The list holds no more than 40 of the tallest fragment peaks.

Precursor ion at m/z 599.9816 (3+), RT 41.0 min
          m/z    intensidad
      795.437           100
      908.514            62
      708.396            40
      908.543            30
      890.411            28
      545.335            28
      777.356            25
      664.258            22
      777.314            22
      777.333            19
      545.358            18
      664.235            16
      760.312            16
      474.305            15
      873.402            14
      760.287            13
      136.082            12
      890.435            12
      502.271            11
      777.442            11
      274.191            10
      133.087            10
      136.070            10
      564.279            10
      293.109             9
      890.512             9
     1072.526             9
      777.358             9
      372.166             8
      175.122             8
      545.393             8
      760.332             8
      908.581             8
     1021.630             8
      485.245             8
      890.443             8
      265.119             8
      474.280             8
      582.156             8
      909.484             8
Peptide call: YEDAANIILSYASLVR [firm, 99%]
PTMs: none | Precursor mass error: -4.4 ppm | Matched intensity: 55% | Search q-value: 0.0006 | Order taken from the database: Y1-E2, D3-N6, S13-L14
Annotated peaks:
175.122  y1
265.119  a2
274.191  y2
293.109  b2
474.305  y4
545.335  y5
664.258  b6
708.396  y6
760.312  b7-17
777.333  b7
795.437  y7
873.402  b8-17
890.435  b8
890.512  y8-18
908.514  y8
1072.526  b10-18

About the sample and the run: This one is from Opisthorchis viverrini. Sample conditions: material: extracellular vesicles pelleting at 15,000 g (microvesicles); extract: EV cargo (luminal) proteins. The proteins were cleaved with trypsin. MS/MS acquired on TripleTOF 6600.